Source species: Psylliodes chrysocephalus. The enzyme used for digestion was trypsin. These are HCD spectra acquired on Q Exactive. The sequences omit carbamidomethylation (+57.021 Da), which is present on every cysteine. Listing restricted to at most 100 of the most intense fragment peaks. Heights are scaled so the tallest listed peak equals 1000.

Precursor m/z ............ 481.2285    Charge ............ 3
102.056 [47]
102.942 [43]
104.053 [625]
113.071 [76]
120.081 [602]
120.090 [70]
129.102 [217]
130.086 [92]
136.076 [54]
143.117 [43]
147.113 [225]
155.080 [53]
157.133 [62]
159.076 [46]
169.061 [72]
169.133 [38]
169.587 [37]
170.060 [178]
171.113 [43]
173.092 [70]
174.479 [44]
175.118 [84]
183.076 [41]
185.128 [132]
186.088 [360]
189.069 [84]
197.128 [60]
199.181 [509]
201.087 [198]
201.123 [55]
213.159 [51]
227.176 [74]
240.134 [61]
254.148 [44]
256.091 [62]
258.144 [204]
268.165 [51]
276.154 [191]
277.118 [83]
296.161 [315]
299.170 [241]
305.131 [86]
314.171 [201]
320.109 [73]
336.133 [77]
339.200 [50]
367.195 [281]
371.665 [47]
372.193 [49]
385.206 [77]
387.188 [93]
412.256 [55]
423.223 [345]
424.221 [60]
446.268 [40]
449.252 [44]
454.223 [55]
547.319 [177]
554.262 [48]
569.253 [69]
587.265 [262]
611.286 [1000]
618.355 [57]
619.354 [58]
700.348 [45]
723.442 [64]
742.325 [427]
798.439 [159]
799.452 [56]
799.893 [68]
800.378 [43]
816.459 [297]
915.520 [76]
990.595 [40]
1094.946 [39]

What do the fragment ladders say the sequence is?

The precursor at m/z 481.2285, charge 3+, has a neutral mass of 1440.664 Da.

y ions: C-terminus first, starting mass water plus a proton (19.018):
y1 147.113: +128.095 = K
y2 276.154: +129.041 = E
y3 423.223: +147.069 = F
y4 554.262: +131.039 = M
y5 611.286: +57.024 = G
y6 742.325: +131.039 = M
Remaining mass between the last y ion and MH+: 699.35 = a gap of unknown composition

The b ions, taken from the N-terminus, build up from a proton (1.007):
b2 201.087: +200.080 = tentatively A + E, order unknown
b3 314.171: +113.084 = L/I
b4 385.206: +71.035 = A
b6 587.265: +202.059 = tentatively A + M, or D + S, order unknown
b7 700.348: +113.083 = L/I

Partial sequence: [200.080]LA[202.059]LMGMFEK. L is written for L/I.

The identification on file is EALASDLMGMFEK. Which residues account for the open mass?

- EA: calculated 200.080, observed 200.080
- SD: calculated 202.059, observed 202.059
Whole peptide: calculated 1440.663 Da, measured 1440.664.

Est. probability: 99%
Peak assignments: 147.113 [y1] | 276.154 [y2] | 423.223 [y3] | 554.262 [y4] | 611.286 [y5] | 742.325 [y6] | 371.665 [y6²⁺] | 201.087 [b2] | 314.171 [b3] | 385.206 [b4] | 587.265 [b6] | 700.348 [b7] | 129.102 [y1-H2O] | 130.086 [y1-NH3] | 258.144 [y2-H2O] | 183.076 [b2-H2O] | 296.161 [b3-H2O] | 367.195 [b4-H2O] | 454.223 [b5-H2O] | 569.253 [b6-H2O] | 102.056 [a1] | 173.092 [a2] | 157.133 [int. AL-CO] | 159.076 [int. AS] | 185.128 [int. AL] | 189.069 [int. MG] | 277.118 [int. FE] | 320.109 [int. MGM] | 387.188 [int. LASD] | 104.053 [immonium M] | 120.081 [immonium F]